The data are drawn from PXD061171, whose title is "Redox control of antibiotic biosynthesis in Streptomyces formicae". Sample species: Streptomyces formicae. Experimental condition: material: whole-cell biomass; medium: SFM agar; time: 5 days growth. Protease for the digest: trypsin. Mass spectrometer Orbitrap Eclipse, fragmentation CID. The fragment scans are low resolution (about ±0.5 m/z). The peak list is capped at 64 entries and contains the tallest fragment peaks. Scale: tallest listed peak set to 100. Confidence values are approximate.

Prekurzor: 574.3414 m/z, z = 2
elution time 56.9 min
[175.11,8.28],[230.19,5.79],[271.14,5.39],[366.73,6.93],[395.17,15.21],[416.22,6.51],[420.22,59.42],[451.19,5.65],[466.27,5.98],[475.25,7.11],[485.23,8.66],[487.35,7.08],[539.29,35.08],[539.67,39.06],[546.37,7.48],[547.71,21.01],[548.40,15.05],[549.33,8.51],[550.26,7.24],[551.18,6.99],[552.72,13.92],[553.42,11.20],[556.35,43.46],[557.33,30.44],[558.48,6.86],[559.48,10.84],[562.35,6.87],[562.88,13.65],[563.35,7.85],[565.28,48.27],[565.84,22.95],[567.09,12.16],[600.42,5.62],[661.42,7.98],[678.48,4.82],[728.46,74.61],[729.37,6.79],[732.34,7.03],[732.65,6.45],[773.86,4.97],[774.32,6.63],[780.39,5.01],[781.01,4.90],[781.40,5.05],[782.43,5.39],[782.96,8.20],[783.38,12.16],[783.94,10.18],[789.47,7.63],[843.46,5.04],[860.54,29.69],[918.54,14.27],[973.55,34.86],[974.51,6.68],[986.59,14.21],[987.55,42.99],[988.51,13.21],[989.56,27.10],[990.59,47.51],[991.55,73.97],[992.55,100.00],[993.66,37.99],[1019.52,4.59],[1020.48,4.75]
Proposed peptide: (tmtpro)-DQLAGALR (confident, 99%)
Molecular formula: C43[13C]7H87N13[15N]2O15
Mass error: +0.1 ppm
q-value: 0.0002
Protein match: Amidohydrolase 3 domain-containing protein (KY5_7650, A0A291QM86)
Residues: 208-215
Taxon: Streptomyces formicae
Peak labels: 728.46 = y7; 420.22 = b1; 565.28 = p-18^2; 973.55 = b7; 860.54 = b6; 548.40 = b2; 175.11 = y1; 661.42 = b3; 789.47 = b5; 487.35 = y5; 732.34 = b4; 729.37 = y7+i; 974.51 = b7+i; 416.22 = y4; 600.42 = y6; 271.14 = y2-17; 843.46 = b6-17